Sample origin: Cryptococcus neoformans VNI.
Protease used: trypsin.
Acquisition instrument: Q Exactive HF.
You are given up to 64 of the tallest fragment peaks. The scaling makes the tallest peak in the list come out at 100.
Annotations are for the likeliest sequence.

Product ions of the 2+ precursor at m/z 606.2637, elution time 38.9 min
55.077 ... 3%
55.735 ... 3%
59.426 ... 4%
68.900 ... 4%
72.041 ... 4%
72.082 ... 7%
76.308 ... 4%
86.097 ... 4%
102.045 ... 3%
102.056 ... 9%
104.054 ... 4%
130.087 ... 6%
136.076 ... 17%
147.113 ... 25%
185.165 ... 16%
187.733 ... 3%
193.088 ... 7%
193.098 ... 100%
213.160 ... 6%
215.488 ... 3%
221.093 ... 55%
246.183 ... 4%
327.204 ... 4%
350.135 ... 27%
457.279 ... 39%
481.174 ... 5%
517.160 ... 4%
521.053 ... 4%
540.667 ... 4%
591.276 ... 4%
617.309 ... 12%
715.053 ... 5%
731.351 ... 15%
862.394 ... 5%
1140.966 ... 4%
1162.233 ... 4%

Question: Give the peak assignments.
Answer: y1 = 147.113 | y2 = 246.183 | y4 = 457.279 | y5 = 617.309 | y6 = 731.351 | y7 = 862.394 | b2 = 221.093 | b3 = 350.135 | b4 = 481.174 | y1-NH3 = 130.087 | a2 = 193.098 | imm(V) = 72.082 | imm(E) = 102.056 | imm(M) = 104.054 | imm(Y) = 136.076

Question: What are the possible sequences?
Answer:
* GYEMNC(+57.02)PNVK, probability 99%

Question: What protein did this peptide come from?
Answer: alcohol dehydrogenase (CNAG_07745, J9VTL4), residues 180 to 189.